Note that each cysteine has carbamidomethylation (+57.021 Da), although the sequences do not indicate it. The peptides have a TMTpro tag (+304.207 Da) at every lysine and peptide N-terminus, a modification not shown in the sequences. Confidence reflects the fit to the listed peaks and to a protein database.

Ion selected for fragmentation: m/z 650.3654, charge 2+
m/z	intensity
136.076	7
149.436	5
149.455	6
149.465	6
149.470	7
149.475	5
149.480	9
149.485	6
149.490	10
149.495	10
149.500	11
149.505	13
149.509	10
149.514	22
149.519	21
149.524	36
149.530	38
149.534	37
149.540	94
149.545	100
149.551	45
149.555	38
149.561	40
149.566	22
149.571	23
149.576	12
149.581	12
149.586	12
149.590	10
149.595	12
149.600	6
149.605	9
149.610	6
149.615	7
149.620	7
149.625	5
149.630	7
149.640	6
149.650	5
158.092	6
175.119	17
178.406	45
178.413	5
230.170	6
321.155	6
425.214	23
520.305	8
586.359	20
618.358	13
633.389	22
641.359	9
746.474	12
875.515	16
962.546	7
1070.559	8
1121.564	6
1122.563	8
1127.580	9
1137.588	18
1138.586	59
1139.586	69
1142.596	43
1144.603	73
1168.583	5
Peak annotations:
* 136.076 = imm Y
* 158.092 = y1-NH3
* 175.119 = y1
* 321.155 = y2-NH3
* 425.214 = y3
* 520.305 = b2
* 633.389 = b3
* 641.359 = p-H2O 2+
* 746.474 = b4
* 875.515 = b5
* 962.546 = b6
Leading candidate: SQLLESYR (confidence 75%); or anything else (confidence 25%)
Measured neutral mass: 1298.716 Da

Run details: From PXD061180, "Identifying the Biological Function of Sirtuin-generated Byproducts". The sample analysed here came from Homo sapiens. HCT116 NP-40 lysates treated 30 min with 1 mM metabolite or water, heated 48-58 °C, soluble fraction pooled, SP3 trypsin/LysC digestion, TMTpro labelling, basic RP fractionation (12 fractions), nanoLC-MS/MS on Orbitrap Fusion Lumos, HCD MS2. Experimental condition: strain: HCT116; material: cell lysate; extract: soluble fraction after 48-58 °C heat gradient; multiplexed treatments: water control, O-acetyl-ADP-ribose, ADP-ribose, nicotinamide, NAD, AMP (1 mM each). The sample was digested using trypsin. Acquisition: HCD on Orbitrap Fusion Lumos.